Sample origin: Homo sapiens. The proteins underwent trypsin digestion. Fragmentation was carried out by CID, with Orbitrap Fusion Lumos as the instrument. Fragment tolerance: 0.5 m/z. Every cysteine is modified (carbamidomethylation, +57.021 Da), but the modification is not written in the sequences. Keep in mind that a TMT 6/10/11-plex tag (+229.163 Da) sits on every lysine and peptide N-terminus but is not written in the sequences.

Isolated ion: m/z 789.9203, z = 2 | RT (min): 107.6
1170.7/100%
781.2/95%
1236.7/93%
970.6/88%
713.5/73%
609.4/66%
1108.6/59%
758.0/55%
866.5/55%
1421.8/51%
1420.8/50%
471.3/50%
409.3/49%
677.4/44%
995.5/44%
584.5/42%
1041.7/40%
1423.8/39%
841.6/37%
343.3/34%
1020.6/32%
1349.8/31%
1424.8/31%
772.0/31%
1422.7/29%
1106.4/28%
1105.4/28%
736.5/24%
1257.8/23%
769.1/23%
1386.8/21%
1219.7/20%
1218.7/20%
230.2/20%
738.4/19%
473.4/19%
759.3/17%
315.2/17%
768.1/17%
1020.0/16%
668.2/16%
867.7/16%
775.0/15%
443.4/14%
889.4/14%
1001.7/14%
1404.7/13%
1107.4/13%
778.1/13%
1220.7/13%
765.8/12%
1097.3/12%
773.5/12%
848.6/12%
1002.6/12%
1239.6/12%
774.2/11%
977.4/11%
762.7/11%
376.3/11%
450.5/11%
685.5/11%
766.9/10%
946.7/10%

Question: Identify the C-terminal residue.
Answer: The residue is arginine (R).

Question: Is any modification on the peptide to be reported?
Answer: No reportable modification.

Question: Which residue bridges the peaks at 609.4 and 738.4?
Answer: Gap 129.0: glutamate (E), residue mass 129.0.

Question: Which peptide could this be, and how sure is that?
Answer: LQLEQEAESFR
Match confidence: 0.99
Alternatives: -

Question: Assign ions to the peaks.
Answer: a1 315.2; b1 343.3; y3 409.3; a2 443.4; b2 471.3; b3 584.5; y5 609.4; a4 685.5; b4 713.5; y6 738.4; prec-H2O²⁺ 781.2; b5 841.6; y7-H2O 848.6; y7 866.5; b6 970.6; y8 995.5; b7 1041.7; y9 1108.6; b8 1170.7; y10-H2O 1218.7; y10-NH3 1219.7; y10-NH3 13C 1220.7; y10 1236.7; b9-H2O 1239.6; b9 1257.8; b10-H2O 1386.8; b10 1404.7